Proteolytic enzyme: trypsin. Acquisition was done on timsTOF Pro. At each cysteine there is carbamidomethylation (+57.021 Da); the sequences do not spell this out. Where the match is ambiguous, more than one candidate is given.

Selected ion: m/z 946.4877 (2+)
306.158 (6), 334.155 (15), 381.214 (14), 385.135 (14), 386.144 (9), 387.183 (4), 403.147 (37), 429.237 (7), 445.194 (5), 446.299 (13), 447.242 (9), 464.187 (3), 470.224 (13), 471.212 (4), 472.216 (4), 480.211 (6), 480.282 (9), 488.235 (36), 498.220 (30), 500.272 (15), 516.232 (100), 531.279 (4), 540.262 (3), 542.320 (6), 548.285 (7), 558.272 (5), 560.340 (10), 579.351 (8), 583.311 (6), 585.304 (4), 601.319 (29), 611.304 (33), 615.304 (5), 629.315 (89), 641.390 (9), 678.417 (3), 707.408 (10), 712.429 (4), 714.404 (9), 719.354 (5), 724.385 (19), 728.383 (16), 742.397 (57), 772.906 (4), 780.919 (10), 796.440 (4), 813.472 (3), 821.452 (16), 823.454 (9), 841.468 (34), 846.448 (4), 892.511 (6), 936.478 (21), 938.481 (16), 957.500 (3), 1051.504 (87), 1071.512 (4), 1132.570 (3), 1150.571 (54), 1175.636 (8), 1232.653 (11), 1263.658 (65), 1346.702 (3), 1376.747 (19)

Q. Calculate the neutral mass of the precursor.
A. Taking the proton mass 1.00728 off the m/z and then multiplying by 2 gives 1890.961 Da.

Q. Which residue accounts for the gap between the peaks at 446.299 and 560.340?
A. gap=114.041; residue=asparagine (N); residue mass=114.043

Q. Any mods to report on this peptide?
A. No.

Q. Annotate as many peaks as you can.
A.
y4 446.299
y5 +N 560.340
y6 +F 707.408
y7 +N 821.452
y8 +D 936.478
y9 +D 1051.504
y10 +V 1150.571
y11 +L 1263.658
y12 +I 1376.747
y15++ +SDI 846.448
b4 403.147
b5 +I 516.232
b6 +I 629.315
b7 +L 742.397
b8 +V 841.468
b10 +DD 1071.512
y10-H2O 1132.570
b4-H2O 385.135
b5-H2O 498.220
b6-H2O 611.304
b7-H2O 724.385
b8-H2O 823.454
b9-H2O 938.481
a5 488.235
a6 601.319
a7 714.404
a8 813.472
internal-SDII 429.237

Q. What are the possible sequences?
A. EASDIILVDDNFNSIVK 0.99

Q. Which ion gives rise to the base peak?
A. m/z 516.232 is due to b5, that is, the first 5 residues (EASDI), charge 1+.

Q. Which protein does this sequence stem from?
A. Calcium-transporting ATPase (XAT740_LOCUS9217, A0A814BD16, Adineta ricciae), residues 824 to 840 (shared; other genes: 18).